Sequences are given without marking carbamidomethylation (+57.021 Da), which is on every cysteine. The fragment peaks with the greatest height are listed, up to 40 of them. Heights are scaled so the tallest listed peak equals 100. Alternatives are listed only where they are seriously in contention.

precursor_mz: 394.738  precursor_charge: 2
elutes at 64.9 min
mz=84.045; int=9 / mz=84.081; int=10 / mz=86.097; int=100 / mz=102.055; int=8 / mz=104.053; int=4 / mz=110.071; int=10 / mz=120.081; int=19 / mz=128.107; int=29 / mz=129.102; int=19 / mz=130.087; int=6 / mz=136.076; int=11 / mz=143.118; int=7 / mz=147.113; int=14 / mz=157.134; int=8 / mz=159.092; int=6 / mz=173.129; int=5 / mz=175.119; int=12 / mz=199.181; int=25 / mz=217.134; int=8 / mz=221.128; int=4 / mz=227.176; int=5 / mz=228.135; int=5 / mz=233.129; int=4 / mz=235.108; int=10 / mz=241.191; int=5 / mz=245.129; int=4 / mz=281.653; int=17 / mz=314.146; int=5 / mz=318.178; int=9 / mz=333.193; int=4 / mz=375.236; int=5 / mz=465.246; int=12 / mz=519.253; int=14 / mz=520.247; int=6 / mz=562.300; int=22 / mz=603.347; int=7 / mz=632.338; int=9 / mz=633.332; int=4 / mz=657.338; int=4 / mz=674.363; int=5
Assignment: LLPFGNK (very likely)
Mods: none; Chemical formula: C38H61N9O9; Intensity explained: 58%; Backbone bonds with an ion: 4 of 6; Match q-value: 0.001; Source protein: Nucleoporin Nup133/Nup155-like N-terminal domain-containing protein (A0A8R2R3M0); Location: 374-380; Order not shown by the fragments: G5-N6
Matched peaks: 84.081 = immonium K-17, 86.097 = immonium L/I, 120.081 = immonium F, 129.102 = y(1)-18, 130.087 = y(1)-17, 147.113 = y(1), 199.181 = a(2), 217.134 = int(PF-28), 227.176 = b(2), 233.129 = y(4)^2+, 245.129 = int(PF), 281.653 = y(5)^2+, 318.178 = y(3), 465.246 = y(4), 562.300 = y(5)

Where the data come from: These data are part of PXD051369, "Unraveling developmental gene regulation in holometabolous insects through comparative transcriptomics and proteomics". Source species: Bombyx mori. The enzyme used for digestion was trypsin. Spectra from Orbitrap Exploris 480, fragmentation method HCD.